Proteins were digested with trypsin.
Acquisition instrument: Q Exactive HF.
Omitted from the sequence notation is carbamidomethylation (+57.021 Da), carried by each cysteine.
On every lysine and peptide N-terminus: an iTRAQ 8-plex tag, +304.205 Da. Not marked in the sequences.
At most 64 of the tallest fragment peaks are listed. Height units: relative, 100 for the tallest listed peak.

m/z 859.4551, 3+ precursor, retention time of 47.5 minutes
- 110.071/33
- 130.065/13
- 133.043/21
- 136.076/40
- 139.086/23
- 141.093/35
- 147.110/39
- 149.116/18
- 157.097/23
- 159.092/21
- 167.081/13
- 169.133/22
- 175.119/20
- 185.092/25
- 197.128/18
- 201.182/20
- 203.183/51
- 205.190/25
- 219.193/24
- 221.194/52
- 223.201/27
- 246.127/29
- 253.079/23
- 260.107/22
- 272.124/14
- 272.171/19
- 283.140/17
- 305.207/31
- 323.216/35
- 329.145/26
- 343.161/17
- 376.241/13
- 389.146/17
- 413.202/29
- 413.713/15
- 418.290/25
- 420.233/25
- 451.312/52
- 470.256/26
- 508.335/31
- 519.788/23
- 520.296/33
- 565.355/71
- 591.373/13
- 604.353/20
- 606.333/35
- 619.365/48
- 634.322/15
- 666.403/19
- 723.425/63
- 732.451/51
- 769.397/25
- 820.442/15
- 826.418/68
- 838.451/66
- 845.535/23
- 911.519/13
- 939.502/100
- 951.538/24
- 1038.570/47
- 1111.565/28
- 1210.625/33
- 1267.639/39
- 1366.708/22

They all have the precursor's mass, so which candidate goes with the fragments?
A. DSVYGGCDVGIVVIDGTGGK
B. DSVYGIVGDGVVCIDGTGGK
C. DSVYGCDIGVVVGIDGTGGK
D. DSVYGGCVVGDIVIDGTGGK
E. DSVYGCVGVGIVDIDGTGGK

Choose B, DSVYGIVGDGVVCIDGTGGK. Matched ions (b and y): 11 for A, 17 for B, 11 for C, 11 for D and 11 for E.

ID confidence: 0.99
Annotation: 133.043 (imm(C(cam))), 136.076 (imm(Y)), 157.097 (internal VG), 260.107 (internal VC), 272.124 (internal VGD), 329.145 (internal VGDG), 389.146 (internal CID), 420.233 (b1), 451.312 (y1), 508.335 (y2), 565.355 (y3), 606.333 (b3), 666.403 (y4), 723.425 (y5), 769.397 (b4), 820.442 (y6-H2O), 826.418 (b5), 838.451 (y6), 939.502 (b6), 951.538 (y7), 1038.570 (b7), 1111.565 (y8), 1210.625 (b9), 1267.639 (b10), 1366.708 (b11)